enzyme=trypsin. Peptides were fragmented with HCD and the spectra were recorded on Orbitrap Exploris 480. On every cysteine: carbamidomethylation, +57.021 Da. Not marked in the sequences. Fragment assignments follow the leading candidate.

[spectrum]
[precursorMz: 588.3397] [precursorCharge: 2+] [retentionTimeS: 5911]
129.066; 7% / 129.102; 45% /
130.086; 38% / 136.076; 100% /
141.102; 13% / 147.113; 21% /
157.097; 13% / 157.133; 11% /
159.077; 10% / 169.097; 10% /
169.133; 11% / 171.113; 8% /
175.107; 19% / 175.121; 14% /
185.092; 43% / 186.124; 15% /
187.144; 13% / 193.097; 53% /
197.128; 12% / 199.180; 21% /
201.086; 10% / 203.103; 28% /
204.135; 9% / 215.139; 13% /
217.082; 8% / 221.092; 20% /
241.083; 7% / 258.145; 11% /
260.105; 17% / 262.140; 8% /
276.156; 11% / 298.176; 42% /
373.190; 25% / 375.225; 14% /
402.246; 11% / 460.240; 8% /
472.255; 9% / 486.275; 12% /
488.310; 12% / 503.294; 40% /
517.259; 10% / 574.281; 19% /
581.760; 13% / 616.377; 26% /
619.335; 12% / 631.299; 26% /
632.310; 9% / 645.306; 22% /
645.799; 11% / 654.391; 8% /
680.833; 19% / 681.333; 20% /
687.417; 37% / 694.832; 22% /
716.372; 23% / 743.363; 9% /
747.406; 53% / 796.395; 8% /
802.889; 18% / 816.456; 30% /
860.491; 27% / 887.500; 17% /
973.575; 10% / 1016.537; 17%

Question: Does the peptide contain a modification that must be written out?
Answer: No.

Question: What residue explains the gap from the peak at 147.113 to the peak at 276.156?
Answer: The spacing of 129.043 matches glutamate (E), whose residue mass is 129.043.

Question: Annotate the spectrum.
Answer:
y1 147.113
y2 276.156
y3 375.225
y4 488.310
y7 747.406
y8 860.491
y9 973.575
b2 203.103
y1-H2O 129.102
y1-NH3 130.086
y2-H2O 258.145
b2-H2O 185.092
b3-H2O 298.176
a2 175.107
internal GAM 260.105
internal IGAM 373.190

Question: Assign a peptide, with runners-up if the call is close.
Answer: TTLIGAMLVEK, 99%

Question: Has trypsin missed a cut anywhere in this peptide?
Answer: No.

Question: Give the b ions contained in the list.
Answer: b2.

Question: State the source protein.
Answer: Fused malic enzyme oxidoreductase phosphotransacetylase (maeB1, Q1LIV8), residues 641 to 651.